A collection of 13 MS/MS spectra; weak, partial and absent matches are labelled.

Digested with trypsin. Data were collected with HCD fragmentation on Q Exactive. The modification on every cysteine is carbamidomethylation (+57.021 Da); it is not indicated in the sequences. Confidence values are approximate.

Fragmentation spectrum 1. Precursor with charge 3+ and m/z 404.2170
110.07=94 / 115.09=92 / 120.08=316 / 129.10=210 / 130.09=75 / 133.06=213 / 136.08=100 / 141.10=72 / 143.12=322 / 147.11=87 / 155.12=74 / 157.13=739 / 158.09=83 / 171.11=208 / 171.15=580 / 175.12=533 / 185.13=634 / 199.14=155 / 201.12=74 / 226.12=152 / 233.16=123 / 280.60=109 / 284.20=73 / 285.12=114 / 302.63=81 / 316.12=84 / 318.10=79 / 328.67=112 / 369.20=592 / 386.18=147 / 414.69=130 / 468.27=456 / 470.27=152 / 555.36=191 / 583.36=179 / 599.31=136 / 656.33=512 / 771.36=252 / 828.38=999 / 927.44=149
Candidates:
1. LAVVGN(deam)GMVGHR 0.99
Mods: deamidation on N6 | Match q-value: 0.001
Peak identities: imm. H at 110.07, AV-CO internal at 143.12, a2 at 157.13, y1-NH3 at 158.09, AV internal at 171.11, VV-CO internal at 171.15, y1 at 175.12, b2 at 185.13, VV internal at 199.14, b3 at 284.20, y6^2+ at 328.67, y3 at 369.20, y7^2+ at 386.18, y8^2+ at 414.69, y4 at 468.27, y5 at 599.31, y6 at 656.33, y7 at 771.36, y8 at 828.38, y9 at 927.44

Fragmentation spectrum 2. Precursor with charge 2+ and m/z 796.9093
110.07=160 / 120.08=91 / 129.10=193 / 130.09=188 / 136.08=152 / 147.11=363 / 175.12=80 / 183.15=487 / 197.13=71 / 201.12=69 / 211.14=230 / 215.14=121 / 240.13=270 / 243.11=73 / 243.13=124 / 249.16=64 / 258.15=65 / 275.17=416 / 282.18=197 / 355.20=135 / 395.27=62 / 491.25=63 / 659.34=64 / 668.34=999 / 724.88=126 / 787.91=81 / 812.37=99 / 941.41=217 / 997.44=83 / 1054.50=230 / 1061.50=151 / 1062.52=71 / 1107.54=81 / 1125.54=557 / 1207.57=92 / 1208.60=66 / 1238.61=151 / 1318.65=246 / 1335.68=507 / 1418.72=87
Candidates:
1. GSLPIALEEVATDGAK and a sodium ion in place of a proton (+21.982 Da), position not fixed by the fragments 0.90
Peak identities: y1-H2O at 129.10, y1-NH3 at 130.09, y1 at 147.11, LP-CO internal at 183.15, y2-NH3 at 201.12, LP internal at 211.14, LE-CO internal at 215.14, b3-H2O at 240.13, LE internal at 243.13, b3 at 258.15, y3 at 275.17, PIA internal at 282.18, b4 at 355.20, LPIA internal at 395.27, y5 at 491.25, y13-H2O^2+ at 659.34, y13^2+ at 668.34, y14^2+ at 724.88, precursor-H2O^2+ at 787.91, y8 at 812.37, y9 at 941.41, y10 at 1054.50, y11-H2O at 1107.54, y11 at 1125.54, y12 at 1238.61, b13 at 1318.65, y13 at 1335.68

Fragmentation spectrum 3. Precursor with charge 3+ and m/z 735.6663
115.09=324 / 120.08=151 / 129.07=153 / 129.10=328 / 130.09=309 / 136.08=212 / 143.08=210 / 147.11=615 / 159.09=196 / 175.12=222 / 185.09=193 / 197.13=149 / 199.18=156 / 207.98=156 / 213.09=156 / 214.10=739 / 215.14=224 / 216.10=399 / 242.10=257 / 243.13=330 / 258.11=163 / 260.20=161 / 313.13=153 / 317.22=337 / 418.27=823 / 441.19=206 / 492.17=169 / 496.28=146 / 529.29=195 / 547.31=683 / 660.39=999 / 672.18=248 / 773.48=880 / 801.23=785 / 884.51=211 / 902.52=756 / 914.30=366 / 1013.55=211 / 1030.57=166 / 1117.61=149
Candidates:
1. AAPSYEELSSSQELLETGIK with an iron(III) ion in place of three protons (+52.911 Da) (unlocalised) 0.90
Peak identities: a2 at 115.09, y1-H2O at 129.10, y1-NH3 at 130.09, imm. Y at 136.08, b2 at 143.08, y1 at 147.11, PS internal at 185.09, EL-CO internal at 215.14, SQ internal at 216.10, EL internal at 243.13, QE internal at 258.11, y2 at 260.20, y3 at 317.22, y4 at 418.27, y5-H2O at 529.29, y5 at 547.31, y6 at 660.39, b6 at 672.18, y7 at 773.48, b7 at 801.23, y8-H2O at 884.51, y8 at 902.52, b8 at 914.30, y9-NH3 at 1013.55, y9 at 1030.57, y10 at 1117.61

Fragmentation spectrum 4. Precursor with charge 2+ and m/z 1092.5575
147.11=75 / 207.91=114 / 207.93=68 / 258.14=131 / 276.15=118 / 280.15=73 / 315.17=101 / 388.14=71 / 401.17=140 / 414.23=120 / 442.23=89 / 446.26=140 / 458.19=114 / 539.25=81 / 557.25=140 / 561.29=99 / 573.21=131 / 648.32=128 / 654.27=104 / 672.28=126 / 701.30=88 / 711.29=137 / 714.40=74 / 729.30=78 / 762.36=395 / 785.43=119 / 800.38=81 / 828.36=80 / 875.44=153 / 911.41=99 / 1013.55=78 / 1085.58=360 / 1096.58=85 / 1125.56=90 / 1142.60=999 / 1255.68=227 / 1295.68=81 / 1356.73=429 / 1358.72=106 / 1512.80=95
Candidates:
1. VGN(deam)GLDDGVTIGPLINSDAVEK 0.90
Mods: deamidation on N3 | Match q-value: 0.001
Peak identities: y1 at 147.11, y2-H2O at 258.14, y2 at 276.15, INS internal at 315.17, NSDA internal at 388.14, N(deam)GLD internal at 401.17, a5 at 414.23, b5 at 442.23, y4 at 446.26, b6-H2O at 539.25, b6 at 557.25, y5 at 561.29, y6 at 648.32, b7-H2O at 654.27, b7 at 672.28, a8 at 701.30, b8-H2O at 711.29, b8 at 729.30, y7 at 762.36, a9 at 800.38, b9 at 828.36, y8 at 875.44, b10-H2O at 911.41, y10 at 1085.58, y11-NH3 at 1125.56, y11 at 1142.60, y12 at 1255.68, y13 at 1356.73, y15 at 1512.80

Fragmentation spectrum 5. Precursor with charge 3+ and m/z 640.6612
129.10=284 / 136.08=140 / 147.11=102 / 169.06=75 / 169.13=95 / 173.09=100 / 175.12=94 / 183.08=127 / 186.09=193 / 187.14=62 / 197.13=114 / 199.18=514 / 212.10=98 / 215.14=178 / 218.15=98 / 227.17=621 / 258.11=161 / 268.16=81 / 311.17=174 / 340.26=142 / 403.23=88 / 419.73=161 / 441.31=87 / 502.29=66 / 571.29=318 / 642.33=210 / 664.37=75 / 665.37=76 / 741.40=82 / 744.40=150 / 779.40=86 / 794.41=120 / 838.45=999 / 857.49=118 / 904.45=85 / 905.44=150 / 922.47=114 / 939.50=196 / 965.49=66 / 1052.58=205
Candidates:
1. GQIQESQYQLNQVVER as its M+1 isotope 0.90
Mods: none | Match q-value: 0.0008
Peak identities: imm. Y at 136.08, b2-NH3 at 169.06, y1 at 175.12, b2 at 186.09, y3 at 403.23, y4 at 502.29, y6 at 744.40, y7 at 857.49, y15-H2O^2+ at 922.47

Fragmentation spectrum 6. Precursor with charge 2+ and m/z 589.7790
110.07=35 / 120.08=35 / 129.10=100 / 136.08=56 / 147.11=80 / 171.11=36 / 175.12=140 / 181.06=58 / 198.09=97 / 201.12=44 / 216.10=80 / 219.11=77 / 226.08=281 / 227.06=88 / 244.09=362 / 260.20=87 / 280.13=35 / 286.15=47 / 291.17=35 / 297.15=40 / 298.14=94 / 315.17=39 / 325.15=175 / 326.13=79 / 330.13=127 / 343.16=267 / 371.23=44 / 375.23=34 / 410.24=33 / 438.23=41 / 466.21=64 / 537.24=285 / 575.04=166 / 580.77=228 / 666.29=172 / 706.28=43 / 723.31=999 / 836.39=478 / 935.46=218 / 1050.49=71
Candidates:
1. QDVLGEAM(diox)QR 0.90
Mods: dioxidation on M8 | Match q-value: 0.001
Peak identities: LG internal at 171.11, y1 at 175.12, a2 at 216.10, b2-H2O at 226.08, b2-NH3 at 227.06, b2 at 244.09, y2-NH3 at 286.15, a3 at 315.17, b3-H2O at 325.15, b3-NH3 at 326.13, b3 at 343.16, b4-H2O at 438.23, y3 at 466.21, y4 at 537.24, precursor-H2O^2+ at 580.77, y5 at 666.29, y6-NH3 at 706.28, y6 at 723.31, y7 at 836.39, y8 at 935.46, y9 at 1050.49

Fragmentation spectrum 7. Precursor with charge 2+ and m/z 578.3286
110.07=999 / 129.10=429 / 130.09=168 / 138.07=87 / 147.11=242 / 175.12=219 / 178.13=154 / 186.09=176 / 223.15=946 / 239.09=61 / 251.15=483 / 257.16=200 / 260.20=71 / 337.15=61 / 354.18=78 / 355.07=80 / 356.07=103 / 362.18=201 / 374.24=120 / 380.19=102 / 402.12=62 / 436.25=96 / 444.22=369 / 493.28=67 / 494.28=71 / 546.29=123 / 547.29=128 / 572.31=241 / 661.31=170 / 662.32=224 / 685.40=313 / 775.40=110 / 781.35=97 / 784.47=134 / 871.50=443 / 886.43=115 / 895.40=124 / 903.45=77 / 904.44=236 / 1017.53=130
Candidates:
1. GAGVSVLKPGDR 0.99
Mods: none | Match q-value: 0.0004 | Cleavage: one end was not made by the enzyme
Peak identities: y1 at 175.12, b3 at 186.09, b5-H2O at 354.18, y8^2+ at 436.25, y4 at 444.22, y5 at 572.31, y6 at 685.40, y7 at 784.47, y8 at 871.50

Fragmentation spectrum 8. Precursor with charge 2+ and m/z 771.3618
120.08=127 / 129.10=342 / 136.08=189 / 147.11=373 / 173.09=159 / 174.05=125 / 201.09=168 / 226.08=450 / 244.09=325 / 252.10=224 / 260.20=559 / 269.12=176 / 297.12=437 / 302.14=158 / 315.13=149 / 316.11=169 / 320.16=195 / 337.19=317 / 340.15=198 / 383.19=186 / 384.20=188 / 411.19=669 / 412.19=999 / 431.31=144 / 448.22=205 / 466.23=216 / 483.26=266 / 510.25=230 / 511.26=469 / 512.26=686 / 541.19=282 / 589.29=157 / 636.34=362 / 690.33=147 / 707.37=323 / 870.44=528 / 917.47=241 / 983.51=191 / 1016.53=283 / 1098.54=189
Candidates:
1. ENAEDIYAGIEW(kyn)K 0.90
Mods: oxidation to kynurenine on W12 | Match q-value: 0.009
Peak identities: y1-H2O at 129.10, imm. Y at 136.08, y1 at 147.11, AE-CO internal at 173.09, AE internal at 201.09, b2-H2O at 226.08, b2 at 244.09, b3-H2O at 297.12, b3 at 315.13, AED internal at 316.11, y2-NH3 at 320.16, y2 at 337.19, y3-H2O at 448.22, y3 at 466.23, y8-H2O^2+ at 483.26, b5-H2O at 541.19, y5 at 636.34, y6 at 707.37, y7 at 870.44, y8 at 983.51, y9 at 1098.54

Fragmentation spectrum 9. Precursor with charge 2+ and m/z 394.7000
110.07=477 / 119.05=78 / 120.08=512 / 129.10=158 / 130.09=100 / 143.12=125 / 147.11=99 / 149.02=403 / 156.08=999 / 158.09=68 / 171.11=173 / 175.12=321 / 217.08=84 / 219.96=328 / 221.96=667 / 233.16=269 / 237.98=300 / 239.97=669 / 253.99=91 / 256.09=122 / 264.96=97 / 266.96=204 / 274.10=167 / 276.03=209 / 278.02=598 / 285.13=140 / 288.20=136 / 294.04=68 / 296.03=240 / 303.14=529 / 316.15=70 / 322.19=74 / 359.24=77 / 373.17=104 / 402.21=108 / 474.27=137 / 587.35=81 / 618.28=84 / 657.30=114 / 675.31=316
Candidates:
1. IGSEVFH 0.99
Mods: none | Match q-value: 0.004 | Cleavage: one end was not made by the enzyme
Peak identities: imm. H at 110.07, imm. F at 120.08, a2 at 143.12, y1 at 156.08, b2 at 171.11, GSE-H2O internal at 256.09, GSE internal at 274.10, y2-H2O at 285.13, y2 at 303.14, SEV internal at 316.15, GSEV internal at 373.17, y3 at 402.21, y5 at 618.28, y6-H2O at 657.30, y6 at 675.31

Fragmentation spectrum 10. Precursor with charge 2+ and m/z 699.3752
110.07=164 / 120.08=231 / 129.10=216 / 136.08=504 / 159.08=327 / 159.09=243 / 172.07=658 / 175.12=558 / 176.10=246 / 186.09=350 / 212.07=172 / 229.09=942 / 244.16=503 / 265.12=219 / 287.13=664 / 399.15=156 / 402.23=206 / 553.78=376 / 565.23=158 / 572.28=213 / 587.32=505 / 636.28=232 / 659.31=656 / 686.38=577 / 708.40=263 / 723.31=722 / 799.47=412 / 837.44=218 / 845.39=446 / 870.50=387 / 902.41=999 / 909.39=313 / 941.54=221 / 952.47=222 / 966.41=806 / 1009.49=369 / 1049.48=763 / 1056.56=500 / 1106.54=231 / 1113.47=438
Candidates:
1. NGGLN(deam)AAIVGQSAPK 0.99
Mods: deamidation on N5 | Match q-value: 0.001
Peak identities: y1-H2O at 129.10, b2 at 172.07, b3-NH3 at 212.07, b3 at 229.09, y2 at 244.16, QSA internal at 287.13, y4 at 402.23, y6 at 587.32, y7 at 686.38, y8 at 799.47, y9 at 870.50, y10 at 941.54, y11 at 1056.56

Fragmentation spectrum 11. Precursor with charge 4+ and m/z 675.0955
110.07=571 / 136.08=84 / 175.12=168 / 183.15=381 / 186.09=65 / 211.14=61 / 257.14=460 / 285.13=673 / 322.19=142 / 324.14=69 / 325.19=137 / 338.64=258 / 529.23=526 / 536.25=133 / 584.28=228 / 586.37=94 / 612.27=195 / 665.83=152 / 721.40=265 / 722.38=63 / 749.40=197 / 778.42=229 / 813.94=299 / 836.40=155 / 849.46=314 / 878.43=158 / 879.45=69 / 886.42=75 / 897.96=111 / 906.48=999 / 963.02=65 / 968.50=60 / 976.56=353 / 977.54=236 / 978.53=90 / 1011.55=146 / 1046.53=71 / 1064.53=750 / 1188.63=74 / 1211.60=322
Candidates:
1. RGEEGM(ox)PLNAANPRPN(deam)NIYGQIIR 0.50
2. RGEEGM(ox)PLNAANPRPNN(deam)IYGQIIR 0.45
The fragments leave the site open.
Peak identities for the leading candidate: imm. Y at 136.08, y1 at 175.12, PL-CO internal at 183.15, NA internal at 186.09, PL internal at 211.14, PLN internal at 325.19, b6^2+ at 338.64, b5 at 529.23, b10^2+ at 536.25, y5 at 586.37, b6-CH4SO at 612.27, y12^2+ at 721.40, y13^2+ at 778.42, y14^2+ at 813.94, y15^2+ at 849.46, y16-NH3^2+ at 897.96, y16^2+ at 906.48, y17^2+ at 963.02, y8 at 976.56, y18^2+ at 1011.55, y10 at 1188.63

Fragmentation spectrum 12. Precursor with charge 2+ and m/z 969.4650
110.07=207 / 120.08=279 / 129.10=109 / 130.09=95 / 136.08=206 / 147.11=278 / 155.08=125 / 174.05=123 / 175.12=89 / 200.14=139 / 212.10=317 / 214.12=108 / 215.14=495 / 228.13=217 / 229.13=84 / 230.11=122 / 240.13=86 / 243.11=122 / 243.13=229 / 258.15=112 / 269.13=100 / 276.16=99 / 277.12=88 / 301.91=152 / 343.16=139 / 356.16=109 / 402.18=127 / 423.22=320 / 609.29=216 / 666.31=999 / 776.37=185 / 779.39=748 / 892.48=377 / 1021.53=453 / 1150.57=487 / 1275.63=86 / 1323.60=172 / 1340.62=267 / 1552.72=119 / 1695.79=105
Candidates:
1. IESGPNW(kyn)EEILGGEFEK 0.90
Mods: oxidation to kynurenine on W7 | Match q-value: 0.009
Peak identities: imm. F at 120.08, y1-H2O at 129.10, y1-NH3 at 130.09, y1 at 147.11, GP internal at 155.08, PN internal at 212.10, a2 at 215.14, LGG internal at 228.13, b2 at 243.13, y2-H2O at 258.15, GPN internal at 269.13, y2 at 276.16, EF internal at 277.12, SGPN internal at 356.16, PNW(kyn) internal at 402.18, y3 at 423.22, y5 at 609.29, y6 at 666.31, y13^2+ at 776.37, y7 at 779.39, y8 at 892.48, y9 at 1021.53, y10 at 1150.57, y11-NH3 at 1323.60, y15 at 1695.79

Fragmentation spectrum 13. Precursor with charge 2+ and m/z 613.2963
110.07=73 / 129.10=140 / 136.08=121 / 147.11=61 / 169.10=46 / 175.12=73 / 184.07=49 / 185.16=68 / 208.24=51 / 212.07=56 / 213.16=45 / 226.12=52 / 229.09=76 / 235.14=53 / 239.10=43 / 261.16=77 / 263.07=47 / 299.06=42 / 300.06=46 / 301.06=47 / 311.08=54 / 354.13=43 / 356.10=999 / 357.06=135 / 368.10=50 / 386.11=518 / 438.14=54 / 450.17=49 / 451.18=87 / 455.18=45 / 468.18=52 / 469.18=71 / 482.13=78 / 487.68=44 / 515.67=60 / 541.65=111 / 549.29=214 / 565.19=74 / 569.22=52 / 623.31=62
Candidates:
1. NNSTSVSGFANK 0.75
Peak identities: y1-H2O at 129.10, y1 at 147.11, b2-NH3 at 212.07, b2 at 229.09, y2 at 261.16, y6 at 623.31